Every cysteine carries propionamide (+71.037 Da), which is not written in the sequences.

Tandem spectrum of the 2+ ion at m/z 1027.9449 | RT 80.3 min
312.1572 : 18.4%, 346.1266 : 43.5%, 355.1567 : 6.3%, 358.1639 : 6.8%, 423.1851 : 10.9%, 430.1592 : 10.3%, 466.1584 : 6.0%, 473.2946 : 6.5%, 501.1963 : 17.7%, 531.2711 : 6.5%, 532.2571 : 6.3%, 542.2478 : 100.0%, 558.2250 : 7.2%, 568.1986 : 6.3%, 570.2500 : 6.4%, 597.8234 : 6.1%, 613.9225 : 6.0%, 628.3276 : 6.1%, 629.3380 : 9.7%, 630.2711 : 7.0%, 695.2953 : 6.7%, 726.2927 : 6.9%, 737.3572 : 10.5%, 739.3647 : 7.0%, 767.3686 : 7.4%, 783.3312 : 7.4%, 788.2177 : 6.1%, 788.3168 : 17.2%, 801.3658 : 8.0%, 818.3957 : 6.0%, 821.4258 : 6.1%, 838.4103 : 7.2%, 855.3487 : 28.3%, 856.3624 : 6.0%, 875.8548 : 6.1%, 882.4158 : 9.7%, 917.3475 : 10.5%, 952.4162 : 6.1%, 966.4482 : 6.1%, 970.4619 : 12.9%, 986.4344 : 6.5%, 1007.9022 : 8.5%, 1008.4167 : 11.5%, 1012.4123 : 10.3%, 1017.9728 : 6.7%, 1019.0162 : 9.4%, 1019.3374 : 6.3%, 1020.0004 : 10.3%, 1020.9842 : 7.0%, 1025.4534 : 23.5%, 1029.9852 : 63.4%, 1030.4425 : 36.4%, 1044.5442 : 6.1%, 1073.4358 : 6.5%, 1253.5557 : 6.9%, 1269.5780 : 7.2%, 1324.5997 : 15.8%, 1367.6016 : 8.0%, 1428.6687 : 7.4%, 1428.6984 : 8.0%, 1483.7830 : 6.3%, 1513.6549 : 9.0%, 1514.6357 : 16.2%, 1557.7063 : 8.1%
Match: NEEGAPQEGILEDMPVDPD
Estimated probability: 0.99
Modified residues: none | Formula: C85H131N21O36S | Precursor mass error: -1.6 ppm | Cleavages seen: 7 of 18 | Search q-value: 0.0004 | Organism: Homo sapiens | Specificity: one end was not made by the enzyme | Residues whose order the peaks leave open: N1-G4, P6-E8, G9-I10, L11-E12, D13-M14, P15-V16, D17-D19
Peak identities: {"312.1572": "internal-PVD", "346.1266": "y3", "358.1639": "internal-LED", "430.1592": "b4", "501.1963": "b5", "542.2478": "y5", "788.3168": "y7", "855.3487": "b8", "1025.4534": "b10", "1030.4425": "y9", "1513.6549": "b14"}

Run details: Derived from Homo sapiens. Sample details: material: cerebral cortex; clinical group: Alzheimer disease; extract: sarkosyl-insoluble fraction. enzyme=trypsin. Mass spectrometer: timsTOF Pro.